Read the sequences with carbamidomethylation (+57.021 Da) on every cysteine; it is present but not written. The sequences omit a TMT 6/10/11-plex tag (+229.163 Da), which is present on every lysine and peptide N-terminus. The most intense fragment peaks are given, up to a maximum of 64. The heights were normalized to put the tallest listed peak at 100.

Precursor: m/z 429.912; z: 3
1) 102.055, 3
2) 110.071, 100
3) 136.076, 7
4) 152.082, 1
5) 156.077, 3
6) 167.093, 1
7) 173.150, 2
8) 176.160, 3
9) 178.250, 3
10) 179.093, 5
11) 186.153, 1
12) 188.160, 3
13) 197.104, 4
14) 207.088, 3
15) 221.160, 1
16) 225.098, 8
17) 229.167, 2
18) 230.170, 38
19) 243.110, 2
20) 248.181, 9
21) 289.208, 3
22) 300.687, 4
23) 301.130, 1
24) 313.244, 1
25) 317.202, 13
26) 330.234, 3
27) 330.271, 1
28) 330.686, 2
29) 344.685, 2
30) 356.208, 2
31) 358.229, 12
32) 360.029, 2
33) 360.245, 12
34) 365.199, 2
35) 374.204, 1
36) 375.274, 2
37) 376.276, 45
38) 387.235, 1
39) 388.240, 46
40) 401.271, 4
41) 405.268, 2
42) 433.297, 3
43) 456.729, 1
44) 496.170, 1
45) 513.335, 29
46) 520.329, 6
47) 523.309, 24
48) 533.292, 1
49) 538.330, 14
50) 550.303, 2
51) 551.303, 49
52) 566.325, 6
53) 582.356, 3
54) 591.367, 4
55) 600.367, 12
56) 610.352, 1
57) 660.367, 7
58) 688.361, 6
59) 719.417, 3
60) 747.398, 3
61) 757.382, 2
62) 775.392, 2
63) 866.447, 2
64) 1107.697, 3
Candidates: {"SAYHSHK": "99%"}
Calculated mass: 1286.7137 Da
Explained intensity: 78%
Bonds covered: 6 of 6
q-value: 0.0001
Source protein: E3 ubiquitin-protein ligase UBR4 (UBR4, Q5T4S7)
Protein positions: 2537-2543
Precursor neutral mass: 1286.714 Da
Order not fixed by the main ion series: none
Fragment annotation: imm(H) = 110.071, imm(Y) = 136.076, internal-HS-CO = 197.104, internal-HS-H2O = 207.088, internal-HS = 225.098, whole tag = 230.170, a1 = 289.208, y3^2 = 300.687, internal-YH = 301.130, b1 = 317.202, b4^2 = 344.685, a2 = 360.245, y1 = 376.276, b2 = 388.240, b6^2 = 456.729, y2 = 513.335, a3 = 523.309, b3-H2O = 533.292, b3 = 551.303, y3-H2O = 582.356, y3 = 600.367, a4 = 660.367, b4 = 688.361, y4-H2O = 719.417, a5 = 747.398, b5-H2O = 757.382, b5 = 775.392

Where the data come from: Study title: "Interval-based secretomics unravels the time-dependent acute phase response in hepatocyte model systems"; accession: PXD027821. The sample under study is from Homo sapiens. The sample: material: secretome (cell culture supernatant). Enzyme: trypsin. Data acquired on Q Exactive.